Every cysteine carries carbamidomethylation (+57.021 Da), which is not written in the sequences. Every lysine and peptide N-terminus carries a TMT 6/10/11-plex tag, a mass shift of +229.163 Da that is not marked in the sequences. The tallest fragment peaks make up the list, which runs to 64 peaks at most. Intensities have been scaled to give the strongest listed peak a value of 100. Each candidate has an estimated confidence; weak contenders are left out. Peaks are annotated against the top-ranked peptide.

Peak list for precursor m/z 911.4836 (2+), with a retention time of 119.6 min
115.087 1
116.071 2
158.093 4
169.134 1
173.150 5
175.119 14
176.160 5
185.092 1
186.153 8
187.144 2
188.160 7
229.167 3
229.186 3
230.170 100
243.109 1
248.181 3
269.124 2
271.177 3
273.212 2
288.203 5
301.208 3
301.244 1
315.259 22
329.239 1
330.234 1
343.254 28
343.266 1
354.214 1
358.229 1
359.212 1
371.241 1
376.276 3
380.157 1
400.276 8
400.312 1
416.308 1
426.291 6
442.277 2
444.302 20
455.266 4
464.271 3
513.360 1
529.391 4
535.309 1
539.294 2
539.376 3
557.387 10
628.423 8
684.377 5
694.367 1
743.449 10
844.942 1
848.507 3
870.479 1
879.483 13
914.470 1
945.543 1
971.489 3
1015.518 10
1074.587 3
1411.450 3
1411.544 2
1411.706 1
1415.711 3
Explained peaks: [(175.119, "y1+ +R"), (288.203, "y2+ +L"), (343.254, "b1+ +I"), (444.302, "b2+ +T"), (557.387, "b3+ +L"), (628.423, "b4+ +A"), (743.449, "b5+ +D"), (945.543, "b7+ +TT"), (1074.587, "b8+ +E"), (158.093, "y1-NH3+"), (271.177, "y2-NH3+"), (371.241, "y3-CH4SO+"), (442.277, "y4-CH4SO+"), (684.377, "y6-CH4SO+"), (914.470, "y8-CH4SO+"), (1015.518, "y9-CH4SO+"), (1415.711, "y13-CH4SO+"), (426.291, "b2-H2O+"), (539.376, "b3-H2O+"), (315.259, "a1+"), (416.308, "a2+"), (529.391, "a3+"), (879.483, "parent-CH4SO++"), (230.170, "whole tag")]
Leading candidate: ITLADTTEQNAM[+15.9949]LR
Match probability: 99%
Close rivals: none
Formula: C73[13C]4H133N20[15N]O27S
Monoisotopic mass: 1820.9505 Da
Precursor error: +1.2 ppm
Backbone bonds with an ion: 9 of 13
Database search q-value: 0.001
Observed mass: 1820.953 Da
Order not shown by the fragments: Q9-M12

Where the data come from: Organism(s): Emiliania huxleyi. Cleavage enzyme: trypsin. The fragmentation method was HCD, and the measurements were made on Q Exactive HF.